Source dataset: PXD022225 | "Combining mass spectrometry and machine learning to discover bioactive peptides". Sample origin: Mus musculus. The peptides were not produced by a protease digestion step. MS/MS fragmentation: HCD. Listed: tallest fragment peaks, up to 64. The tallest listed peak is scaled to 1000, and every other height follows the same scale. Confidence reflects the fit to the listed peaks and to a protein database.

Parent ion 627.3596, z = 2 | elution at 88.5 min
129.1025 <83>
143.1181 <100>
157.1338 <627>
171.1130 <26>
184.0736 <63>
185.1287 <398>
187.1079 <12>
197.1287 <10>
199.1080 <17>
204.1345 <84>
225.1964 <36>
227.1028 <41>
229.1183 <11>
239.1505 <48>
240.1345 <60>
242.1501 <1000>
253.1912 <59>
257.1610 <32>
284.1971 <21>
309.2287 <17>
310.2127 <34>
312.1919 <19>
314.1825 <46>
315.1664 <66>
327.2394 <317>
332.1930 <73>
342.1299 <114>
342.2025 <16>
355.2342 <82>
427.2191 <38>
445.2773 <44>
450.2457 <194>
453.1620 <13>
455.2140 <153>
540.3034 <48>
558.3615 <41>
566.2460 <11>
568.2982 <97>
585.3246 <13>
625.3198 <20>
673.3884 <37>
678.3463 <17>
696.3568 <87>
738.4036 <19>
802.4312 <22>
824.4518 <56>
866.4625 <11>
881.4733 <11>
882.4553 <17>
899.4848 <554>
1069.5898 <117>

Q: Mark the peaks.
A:
ion	m/z
y(2) +KG	204.1345
y(3) +Q	332.1930
y(4) +I	445.2773
y(5) +L	558.3615
y(6) +D	673.3884
y(7) +E	802.4312
y(8) +P	899.4848
y(8)^2	450.2457
y(10) +GL	1069.5898
b(2) +AI	185.1287
b(3) +G	242.1501
b(4) +L	355.2342
b(7) +PED	696.3568
y(2)-NH3	187.1079
y(3)-H2O	314.1825
y(3)-NH3	315.1664
y(8)-H2O	881.4733
y(8)-NH3	882.4553
b(7)-H2O	678.3463
a(2)	157.1338
a(4)	327.2394
int IG-CO	143.1181
int IG	171.1130
int PE-CO	199.1080
int PE	227.1028
int DL	229.1183
int QK	257.1610
int IGL	284.1971
int PED	342.1299
int DLI	342.2025
int LPED	455.2140
int PEDLI	568.2982

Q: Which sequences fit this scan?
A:
  AIGLPEDLIQKG, confident

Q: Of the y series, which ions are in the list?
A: y2, y3, y4, y5, y6, y7, y8 and y10.

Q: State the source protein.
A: Fatty acid-binding protein, liver (Fabp1, P12710), residues 21 to 32.

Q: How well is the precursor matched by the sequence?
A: Referenced to the computed m/z of 627.3586, the error is +1.5 ppm.